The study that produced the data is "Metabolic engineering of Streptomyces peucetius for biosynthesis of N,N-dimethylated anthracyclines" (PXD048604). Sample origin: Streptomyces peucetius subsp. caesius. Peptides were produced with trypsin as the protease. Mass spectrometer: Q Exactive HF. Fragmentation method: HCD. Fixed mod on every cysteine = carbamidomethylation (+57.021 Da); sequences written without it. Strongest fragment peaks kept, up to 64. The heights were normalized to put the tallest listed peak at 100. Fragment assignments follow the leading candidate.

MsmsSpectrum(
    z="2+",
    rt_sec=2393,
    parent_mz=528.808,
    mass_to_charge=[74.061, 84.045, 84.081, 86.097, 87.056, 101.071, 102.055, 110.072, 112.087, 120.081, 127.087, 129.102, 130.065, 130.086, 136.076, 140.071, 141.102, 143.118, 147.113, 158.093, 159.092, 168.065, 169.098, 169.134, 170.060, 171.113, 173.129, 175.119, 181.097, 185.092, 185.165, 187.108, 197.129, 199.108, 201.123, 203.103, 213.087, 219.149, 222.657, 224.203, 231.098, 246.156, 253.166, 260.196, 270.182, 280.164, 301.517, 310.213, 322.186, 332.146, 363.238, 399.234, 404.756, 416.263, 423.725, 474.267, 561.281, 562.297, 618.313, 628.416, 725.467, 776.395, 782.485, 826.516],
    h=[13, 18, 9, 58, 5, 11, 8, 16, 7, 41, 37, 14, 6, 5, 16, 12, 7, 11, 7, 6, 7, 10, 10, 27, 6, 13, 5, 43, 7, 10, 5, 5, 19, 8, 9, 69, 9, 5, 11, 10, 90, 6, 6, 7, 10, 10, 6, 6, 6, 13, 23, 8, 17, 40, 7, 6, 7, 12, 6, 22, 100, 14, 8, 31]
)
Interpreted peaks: 175.12 = y1 +R, 246.16 = y2 +A, 416.26 = y4 +GL, 628.42 = y6 +VL, 725.47 = y7 +P, 363.24 = y7²⁺, 826.52 = y8 +T, 231.10 = b2 +TE, 332.15 = b3 +T, 158.09 = y1-NH3, 399.23 = y4-NH3, 404.76 = y8-H2O²⁺, 213.09 = b2-H2O, 74.06 = a1, 203.10 = a2, 143.12 = int. LG-CO, 169.13 = int. PV-CO, 171.11 = int. LG, 181.10 = int. TP-H2O, 197.13 = int. PV, 199.11 = int. TP, 270.18 = int. VLG, 310.21 = int. PVL, 84.05 = E-H2O immonium, 86.10 = L/I immonium, 102.06 = E immonium, 112.09 = R-NH3 immonium
Candidate sequences:
1. TETPVLGLAR	high
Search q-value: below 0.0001; From protein: Coproporphyrinogen III oxidase (hemG, A0ABY6IGT2)